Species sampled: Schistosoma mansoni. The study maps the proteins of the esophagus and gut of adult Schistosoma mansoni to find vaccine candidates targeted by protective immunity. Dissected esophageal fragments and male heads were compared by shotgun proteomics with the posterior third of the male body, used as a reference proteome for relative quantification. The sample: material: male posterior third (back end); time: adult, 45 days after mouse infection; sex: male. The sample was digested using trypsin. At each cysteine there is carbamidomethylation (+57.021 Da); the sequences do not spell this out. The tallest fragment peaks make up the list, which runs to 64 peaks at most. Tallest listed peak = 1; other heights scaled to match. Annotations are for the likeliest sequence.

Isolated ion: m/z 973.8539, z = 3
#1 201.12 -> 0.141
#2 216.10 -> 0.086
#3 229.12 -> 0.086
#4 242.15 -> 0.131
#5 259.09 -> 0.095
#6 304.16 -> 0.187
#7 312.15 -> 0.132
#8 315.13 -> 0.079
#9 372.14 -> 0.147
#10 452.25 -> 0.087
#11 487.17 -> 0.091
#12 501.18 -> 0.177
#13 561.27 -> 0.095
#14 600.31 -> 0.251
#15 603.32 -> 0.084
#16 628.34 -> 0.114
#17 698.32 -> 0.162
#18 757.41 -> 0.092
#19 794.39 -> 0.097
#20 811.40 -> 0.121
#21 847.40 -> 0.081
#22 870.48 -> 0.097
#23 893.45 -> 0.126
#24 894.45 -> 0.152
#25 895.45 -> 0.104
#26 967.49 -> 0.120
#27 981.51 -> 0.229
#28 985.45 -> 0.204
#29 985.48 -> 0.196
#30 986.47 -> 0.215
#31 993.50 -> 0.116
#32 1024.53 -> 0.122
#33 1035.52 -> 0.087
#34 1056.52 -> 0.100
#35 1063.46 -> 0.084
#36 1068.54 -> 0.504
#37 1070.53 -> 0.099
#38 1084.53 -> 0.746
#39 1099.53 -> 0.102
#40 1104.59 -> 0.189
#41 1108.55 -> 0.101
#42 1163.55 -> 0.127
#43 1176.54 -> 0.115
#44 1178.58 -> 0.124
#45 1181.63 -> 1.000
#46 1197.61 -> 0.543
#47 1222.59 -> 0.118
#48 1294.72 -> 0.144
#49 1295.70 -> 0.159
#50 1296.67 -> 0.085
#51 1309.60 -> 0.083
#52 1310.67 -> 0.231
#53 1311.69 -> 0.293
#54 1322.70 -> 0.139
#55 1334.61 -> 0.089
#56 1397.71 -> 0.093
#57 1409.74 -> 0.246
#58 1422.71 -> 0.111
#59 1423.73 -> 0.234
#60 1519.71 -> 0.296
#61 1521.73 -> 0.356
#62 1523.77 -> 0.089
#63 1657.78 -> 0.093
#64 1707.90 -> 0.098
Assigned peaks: y7 = 757.41; y8 +I = 870.48; y11 +PVD = 1181.63; y12 +N[+0.9840] = 1296.67; y13 +T = 1397.71; b5 = 600.31; b8 +PQC = 985.45; b9 +V = 1084.53; b10 +L = 1197.61; b11 +L = 1310.67; y2-NH3 = 201.12; y9-H2O = 967.49; a9 = 1056.52; internal VAA = 242.15; internal N[+0.9840]PV = 312.15
Proposed sequence: LVYHSPQCVLLIVTN[+0.9840]PVDIMTHVAAK, probability 85%
Calculated monoisotopic mass: 2918.5398 Da
Backbone bonds with an ion: 10 of 25
From protein: Putative l-lactate dehydrogenase (G4VRF8)
Residues: 119-144
Measured neutral mass: 2918.540 Da
Order not shown by the fragments: L1-S5, P6-C8, I12-V13, P16-D18, M20-K26